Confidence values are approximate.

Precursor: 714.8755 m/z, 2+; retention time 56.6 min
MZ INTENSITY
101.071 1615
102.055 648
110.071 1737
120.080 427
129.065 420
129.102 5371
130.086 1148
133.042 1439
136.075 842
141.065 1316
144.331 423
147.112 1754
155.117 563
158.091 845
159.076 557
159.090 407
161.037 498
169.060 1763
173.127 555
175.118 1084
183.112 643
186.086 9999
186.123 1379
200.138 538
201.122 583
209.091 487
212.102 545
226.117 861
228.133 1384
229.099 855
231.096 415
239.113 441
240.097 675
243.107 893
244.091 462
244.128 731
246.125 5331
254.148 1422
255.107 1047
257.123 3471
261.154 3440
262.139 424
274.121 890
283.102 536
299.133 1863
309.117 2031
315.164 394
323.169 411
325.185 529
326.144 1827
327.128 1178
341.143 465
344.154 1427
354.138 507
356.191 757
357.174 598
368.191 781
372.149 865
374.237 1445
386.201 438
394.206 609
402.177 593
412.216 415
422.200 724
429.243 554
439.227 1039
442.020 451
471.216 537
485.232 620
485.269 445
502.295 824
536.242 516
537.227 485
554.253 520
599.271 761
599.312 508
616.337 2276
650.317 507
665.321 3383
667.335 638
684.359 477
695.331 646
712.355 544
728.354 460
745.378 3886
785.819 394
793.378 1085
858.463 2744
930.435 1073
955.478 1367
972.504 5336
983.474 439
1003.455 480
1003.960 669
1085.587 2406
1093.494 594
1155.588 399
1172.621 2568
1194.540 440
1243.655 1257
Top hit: ANASLNLENQINK
Match confidence: 99%
Next best: nothing close
Error: -0.3 ppm | Intensity explained: 64% | Bond coverage: 11 of 12
Identified fragments: Q immonium 101.071; E immonium 102.055; y1-H2O 129.102; y1-NH3 130.086; int(AS-H2O) 141.065; y1 147.112; a2 158.091; int(AS) 159.076; b2-NH3 169.060; int(SL-CO) 173.127; int(SL-H2O) 183.112; b2 186.086; int(LN-CO) 200.138; int(SL) 201.122; int(LN) 228.133; b3-H2O 239.113; b3-NH3 240.097; int(NQ) 243.107; int(EN) 244.091; y2-NH3 244.128; b3 257.123; y2 261.154; int(SLN) 315.164; b4-H2O 326.144; b4-NH3 327.128; b4 344.154; int(ENQ-H2O) 354.138; int(NQI) 356.191; int(NLE) 357.174; int(ENQ) 372.149; y3 374.237; int(NASL) 386.201; b5-H2O 439.227; int(NLEN) 471.216; int(LENQ) 485.232; y4-NH3 485.269; y4 502.295; b6-NH3 554.253; y5-NH3 599.312; y5 616.337; b7-NH3 667.335; b7 684.359; y6-NH3 728.354; y6 745.378; y7 858.463; y8-NH3 955.478; y8 972.504; y9 1085.587; y10-NH3 1155.588; y10 1172.621; y11 1243.655
Probable co-eluting peptide: C[Carbamidomethyl]LQSSSGKPDQQTELTYHQPYTER [z=4] - y1 175.118; b2 274.121; b3 402.177; y5 665.321; y6 793.378; y7 930.435; y8 1093.494; y9 1194.540

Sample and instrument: Source organism: Sparus aurata. Experimental condition: material: skin mucus; treatment: repeated net-handling. Digestion enzyme: trypsin. Acquisition was done on Q Exactive.